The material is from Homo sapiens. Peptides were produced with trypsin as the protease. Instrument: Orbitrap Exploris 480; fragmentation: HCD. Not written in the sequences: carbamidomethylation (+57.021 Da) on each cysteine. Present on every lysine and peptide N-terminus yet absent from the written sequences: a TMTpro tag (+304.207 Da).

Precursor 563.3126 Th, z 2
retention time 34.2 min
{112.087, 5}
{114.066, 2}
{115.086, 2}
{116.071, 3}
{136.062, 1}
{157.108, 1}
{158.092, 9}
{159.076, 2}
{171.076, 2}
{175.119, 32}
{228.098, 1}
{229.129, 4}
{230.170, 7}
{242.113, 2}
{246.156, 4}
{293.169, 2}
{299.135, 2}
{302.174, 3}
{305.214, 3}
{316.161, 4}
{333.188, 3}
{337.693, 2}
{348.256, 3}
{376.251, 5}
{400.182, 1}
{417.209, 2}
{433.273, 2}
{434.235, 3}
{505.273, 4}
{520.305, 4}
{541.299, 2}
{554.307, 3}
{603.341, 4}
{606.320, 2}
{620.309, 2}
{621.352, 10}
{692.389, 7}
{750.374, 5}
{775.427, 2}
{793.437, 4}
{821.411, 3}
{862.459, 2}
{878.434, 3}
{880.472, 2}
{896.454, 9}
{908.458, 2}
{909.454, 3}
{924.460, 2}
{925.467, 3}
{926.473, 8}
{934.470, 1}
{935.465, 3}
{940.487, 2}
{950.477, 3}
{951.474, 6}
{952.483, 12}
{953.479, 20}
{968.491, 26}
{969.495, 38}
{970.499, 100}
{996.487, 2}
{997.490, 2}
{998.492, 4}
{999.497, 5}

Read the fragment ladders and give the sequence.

The precursor at m/z 563.3126 with charge 2+ has a neutral mass of 1124.611 Da.

For the y series, read from the C-terminus and start from water plus a proton (19.018):
y1 175.119: +156.101 = R
y2 246.156: +71.037 = A
y3 333.188: +87.032 = S
y4 434.235: +101.047 = T
y5 505.273: +71.038 = A
y6 606.320: +101.047 = T
y8 750.374: +144.054 = a gap that fits G + S (order open)
Last y -> MH+ (whole peptide): 375.24 = A with the terminal +304.21

In the b series, reading runs from the N-terminus and begins at a proton (1.007):
b1 376.251: +375.244 = A with the terminal +304.21
b2 433.273: +57.022 = G
b3 520.305: +87.032 = S
b4 621.352: +101.047 = T
b5 692.389: +71.037 = A
b6 793.437: +101.048 = T
b7 880.472: +87.035 = S
Interval from the last b ion to the full peptide (MH+ less H2O): 227.14 = a gap that fits A + R, or L/I + N, or Q + V (order open)

Spectrum assigned to AGSTATSAR (calc. 1124.611 Da).

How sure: very high
Fragment annotation: 175.119 = y1; 246.156 = y2; 333.188 = y3; 434.235 = y4; 505.273 = y5; 606.320 = y6; 750.374 = y8; 376.251 = b1; 433.273 = b2; 520.305 = b3; 621.352 = b4; 692.389 = b5; 793.437 = b6; 880.472 = b7; 157.108 = y1-18; 158.092 = y1-17; 229.129 = y2-17; 316.161 = y3-17; 417.209 = y4-17; 603.341 = b4-18; 775.427 = b6-18; 862.459 = b7-18; 348.256 = a1; 554.307 = precursor-18^2; 112.087 = imm. R-17; 305.214 = cleaved tag